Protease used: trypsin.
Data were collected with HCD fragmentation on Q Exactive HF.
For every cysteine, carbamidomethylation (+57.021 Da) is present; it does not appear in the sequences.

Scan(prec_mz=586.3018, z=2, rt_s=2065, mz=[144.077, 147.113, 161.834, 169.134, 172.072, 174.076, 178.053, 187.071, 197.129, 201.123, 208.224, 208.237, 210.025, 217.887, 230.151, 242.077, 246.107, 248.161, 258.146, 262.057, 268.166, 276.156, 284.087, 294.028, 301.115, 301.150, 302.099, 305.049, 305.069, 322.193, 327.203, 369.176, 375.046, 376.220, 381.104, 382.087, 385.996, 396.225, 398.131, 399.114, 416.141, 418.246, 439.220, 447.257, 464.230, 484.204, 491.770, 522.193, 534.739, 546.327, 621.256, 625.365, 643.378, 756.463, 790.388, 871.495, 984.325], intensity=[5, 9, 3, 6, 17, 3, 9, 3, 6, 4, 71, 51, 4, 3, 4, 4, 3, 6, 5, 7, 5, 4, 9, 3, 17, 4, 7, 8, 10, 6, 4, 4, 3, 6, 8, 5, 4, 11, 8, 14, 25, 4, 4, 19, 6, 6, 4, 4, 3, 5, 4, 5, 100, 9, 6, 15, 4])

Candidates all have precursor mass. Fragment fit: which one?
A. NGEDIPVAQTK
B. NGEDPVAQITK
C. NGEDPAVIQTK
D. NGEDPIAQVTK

Choice A (NGEDIPVAQTK).

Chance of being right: 0.99
Matched peaks:
147.113: y1
248.161: y2
376.220: y3
447.257: y4
546.327: y5
643.378: y6
322.193: y6++
756.463: y7
871.495: y8
172.072: b2
301.115: b3
416.141: b4
230.151: y2-H2O
625.365: y6-H2O
491.770: y9-H2O++
284.087: b3-NH3
398.131: b4-H2O
399.114: b4-NH3
144.077: a2
169.134: internal PV-CO
187.071: internal GE
197.129: internal PV
268.166: internal PVA
301.150: internal AQT
302.099: internal GED
396.225: internal PVAQ